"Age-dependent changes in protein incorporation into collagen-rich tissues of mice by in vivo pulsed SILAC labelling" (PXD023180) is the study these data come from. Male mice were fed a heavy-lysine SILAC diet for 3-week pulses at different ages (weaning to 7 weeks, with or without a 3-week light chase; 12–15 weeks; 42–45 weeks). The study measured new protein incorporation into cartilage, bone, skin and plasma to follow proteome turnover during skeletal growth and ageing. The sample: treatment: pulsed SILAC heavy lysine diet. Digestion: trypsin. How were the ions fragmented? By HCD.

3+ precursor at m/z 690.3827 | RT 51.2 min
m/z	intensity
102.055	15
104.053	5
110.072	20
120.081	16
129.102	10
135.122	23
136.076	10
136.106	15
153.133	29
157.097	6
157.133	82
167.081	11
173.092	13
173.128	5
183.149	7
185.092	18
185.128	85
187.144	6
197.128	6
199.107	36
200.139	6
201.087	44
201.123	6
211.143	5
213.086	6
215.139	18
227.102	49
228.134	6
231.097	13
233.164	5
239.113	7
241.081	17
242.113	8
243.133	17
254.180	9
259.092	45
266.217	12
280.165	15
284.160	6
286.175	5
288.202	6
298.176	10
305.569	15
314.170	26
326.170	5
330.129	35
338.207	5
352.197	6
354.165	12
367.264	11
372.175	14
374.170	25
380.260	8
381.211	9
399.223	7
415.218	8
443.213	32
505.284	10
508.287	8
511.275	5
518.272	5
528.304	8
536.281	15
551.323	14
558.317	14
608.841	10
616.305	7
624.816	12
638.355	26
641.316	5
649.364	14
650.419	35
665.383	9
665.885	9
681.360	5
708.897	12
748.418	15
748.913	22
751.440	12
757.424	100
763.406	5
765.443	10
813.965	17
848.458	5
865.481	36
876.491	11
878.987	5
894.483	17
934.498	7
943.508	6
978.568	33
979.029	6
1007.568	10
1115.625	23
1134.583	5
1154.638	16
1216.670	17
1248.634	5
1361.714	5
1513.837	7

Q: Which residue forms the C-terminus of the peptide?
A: K, lysine.

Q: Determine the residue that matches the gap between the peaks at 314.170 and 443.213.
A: The difference is 129.043, which corresponds to glutamate (E), residue mass 129.043.

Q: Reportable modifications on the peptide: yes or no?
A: Yes, namely a heavy SILAC label on K19.

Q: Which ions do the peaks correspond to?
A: 153.133 -> y1 +K(+6), 266.217 -> y2 +L, 380.260 -> y3 +N, 551.323 -> y5 +GN, 638.355 -> y6 +S, 751.440 -> y7 +L, 865.481 -> y8 +N, 978.568 -> y9 +L, 1115.625 -> y10 +H, 558.317 -> y10^2, 1216.670 -> y11 +T, 608.841 -> y11^2, 665.383 -> y12^2 +L, 708.897 -> y13^2 +S, 1513.837 -> y14 +P, 757.424 -> y14^2, 813.965 -> y15^2 +L, 185.128 -> b2 +LA, 314.170 -> b3 +E, 443.213 -> b4 +E, 135.122 -> y1-H2O, 136.106 -> y1-NH3, 848.458 -> y8-NH3, 748.418 -> y14-H2O^2, 748.913 -> y14-NH3^2, 934.498 -> y17-NH3^2, 157.133 -> a2, 286.175 -> a3, 415.218 -> a4, 157.097 -> internal PS-CO, 167.081 -> internal PS-H2O, 173.092 -> internal AE-CO, 173.128 -> internal SL-CO, 183.149 -> internal LP-CO, 185.092 -> internal PS, 187.144 -> internal LT-CO, 197.128 -> internal LT-H2O, 200.139 -> internal LN-CO, 201.087 -> internal AE, 201.123 -> internal SL, 211.143 -> internal LP, 215.139 -> internal LT, 228.134 -> internal LN, 231.097 -> internal EE-CO, 239.113 -> internal TH, 241.081 -> internal EE-H2O, 243.133 -> internal EL, 259.092 -> internal EE, 280.165 -> internal LPS-H2O, 298.176 -> internal LPS, 330.129 -> internal AEE, 352.197 -> internal LTH, 354.165 -> internal EEL-H2O, 372.175 -> internal EEL, 399.223 -> internal PSLT, 536.281 -> internal PSLTH, 649.364 -> internal PSLTHL, 102.055 -> Imm-E, 110.072 -> Imm-H, 665.885 -> y12^2 M+1

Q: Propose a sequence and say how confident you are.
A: LAEELPSLTHLNLSGNNLK(+6)
Confidence in the match: 99%